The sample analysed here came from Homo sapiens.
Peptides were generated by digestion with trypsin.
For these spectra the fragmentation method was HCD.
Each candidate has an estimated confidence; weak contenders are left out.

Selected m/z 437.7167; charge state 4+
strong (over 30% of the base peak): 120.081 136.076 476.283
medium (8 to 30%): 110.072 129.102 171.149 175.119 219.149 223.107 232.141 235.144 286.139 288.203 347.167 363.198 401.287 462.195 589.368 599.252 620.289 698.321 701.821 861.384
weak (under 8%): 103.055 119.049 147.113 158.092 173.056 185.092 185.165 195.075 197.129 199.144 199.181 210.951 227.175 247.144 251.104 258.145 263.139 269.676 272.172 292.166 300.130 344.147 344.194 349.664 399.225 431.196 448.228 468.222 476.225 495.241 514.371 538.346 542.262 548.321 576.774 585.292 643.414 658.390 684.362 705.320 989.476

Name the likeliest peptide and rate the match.
FVVYSYKYVHDDGR, high

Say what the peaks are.
imm. H: 110.072
imm. F: 120.081
imm. Y: 136.076
y1-NH3+: 158.092
int VV-CO: 171.149
int DG: 173.056
y1+: 175.119
int VV: 199.144
a2+: 219.149
int YS-CO: 223.107
y2+: 232.141
int VY-CO: 235.144
b2+: 247.144
int YS: 251.104
int VY: 263.139
int YK: 292.166
y5++: 300.130
y3+: 347.167
y6++: 349.664
y7++: 431.196
y4+: 462.195
y11+++: 468.222
y8++: 495.241
int YSYK: 542.262
y9++: 576.774
y5+: 599.252
y10++: 620.289
y6+: 698.321
y11++: 701.821
y7+: 861.384
y8+: 989.476

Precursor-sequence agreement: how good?
The deviation from the calculated m/z of 437.7164 is +0.6 ppm.

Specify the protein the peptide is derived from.
Glia maturation factor gamma (GMFG, O60234), residues 68 to 81.

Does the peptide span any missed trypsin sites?
Total missed: 1 (after K7).